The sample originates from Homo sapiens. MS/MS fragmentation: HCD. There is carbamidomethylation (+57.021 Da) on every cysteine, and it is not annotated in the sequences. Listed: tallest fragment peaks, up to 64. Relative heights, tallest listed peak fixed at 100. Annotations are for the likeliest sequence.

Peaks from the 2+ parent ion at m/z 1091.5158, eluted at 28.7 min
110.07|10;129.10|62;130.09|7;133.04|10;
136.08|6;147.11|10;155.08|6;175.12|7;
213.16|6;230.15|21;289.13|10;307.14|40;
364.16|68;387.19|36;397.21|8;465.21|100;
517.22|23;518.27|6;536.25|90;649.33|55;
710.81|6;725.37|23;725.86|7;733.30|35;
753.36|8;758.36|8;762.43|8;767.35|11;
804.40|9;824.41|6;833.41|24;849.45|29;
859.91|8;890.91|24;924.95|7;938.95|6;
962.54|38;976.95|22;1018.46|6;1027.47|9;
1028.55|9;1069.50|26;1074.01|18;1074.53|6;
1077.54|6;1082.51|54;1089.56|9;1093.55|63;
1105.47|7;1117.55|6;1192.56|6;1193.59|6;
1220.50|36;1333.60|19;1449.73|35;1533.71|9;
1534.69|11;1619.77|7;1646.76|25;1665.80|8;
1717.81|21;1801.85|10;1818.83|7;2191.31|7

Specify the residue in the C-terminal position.
Lysine (K)

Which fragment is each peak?
y1 (147.11) | y2 (307.14) | y3 (364.16) | y4 (465.21) | y5 (536.25) | y6 (649.33) | y7 (762.43) | y8 (849.45) | y9 (962.54) | y10 (1077.54) | y13 (1449.73) | y13 2+ (725.37) | y15 (1665.80) | y15 2+ (833.41) | y16 2+ (890.91) | y18 2+ (976.95) | b2 (230.15) | b5 (517.22) | b7 (733.30) | b10 (1105.47) | b11 (1220.50) | b12 (1333.60) | b13 2+ (710.81) | b14 (1533.71) | b14 2+ (767.35) | b15 (1646.76) | b16 (1717.81) | b19 2+ (1018.46) | y1-H2O (129.10) | y1-NH3 (130.09) | y2-H2O (289.13) | y15-H2O 2+ (824.41) | b17-NH3 (1801.85) | precursor-H2O 2+ (1082.51) | imm C(cam) (133.04)

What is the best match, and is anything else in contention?
TKGDDTDTRDDISILATGCK
Confidence: 0.99
Could also be: none

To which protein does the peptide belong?
TP53-binding protein 1 (TP53BP1, Q12888), residues 586 to 605.

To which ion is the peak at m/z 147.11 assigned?
Ion y1 is the peak at m/z 147.11: the last residue (K), charge 1+.

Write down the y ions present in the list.
y1, y2, y3, y4, y5, y6, y7, y8, y9, y10, y13, y15, y16 and y18.

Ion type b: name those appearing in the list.
b2, b5, b7, b10, b11, b12, b13, b14, b15, b16 and b19.